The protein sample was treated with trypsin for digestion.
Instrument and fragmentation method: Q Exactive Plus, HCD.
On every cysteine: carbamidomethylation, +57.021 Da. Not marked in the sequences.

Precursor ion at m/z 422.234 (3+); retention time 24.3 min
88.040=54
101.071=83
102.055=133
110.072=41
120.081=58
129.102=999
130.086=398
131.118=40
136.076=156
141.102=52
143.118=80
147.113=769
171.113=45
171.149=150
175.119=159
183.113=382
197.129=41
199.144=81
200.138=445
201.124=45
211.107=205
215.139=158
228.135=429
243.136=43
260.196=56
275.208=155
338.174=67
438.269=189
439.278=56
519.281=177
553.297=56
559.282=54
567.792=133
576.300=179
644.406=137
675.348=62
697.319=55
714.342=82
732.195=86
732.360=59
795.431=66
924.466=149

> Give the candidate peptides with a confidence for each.
LNLENKDYKK
Probability: 99%

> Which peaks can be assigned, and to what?
88.040 imm(D); 102.055 imm(E); 129.102 y1-H2O; 130.086 y1-NH3; 136.076 imm(Y); 147.113 y1; 200.138 a2; 211.107 b2-NH3; 228.135 b2; 275.208 y2; 438.269 y3; 519.281 y8(2+); 553.297 y4; 567.792 y9-NH3(2+); 576.300 y9(2+); 795.431 y6; 924.466 y7

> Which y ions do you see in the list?
y1, y2, y3, y4, y6, y7, y8 and y9.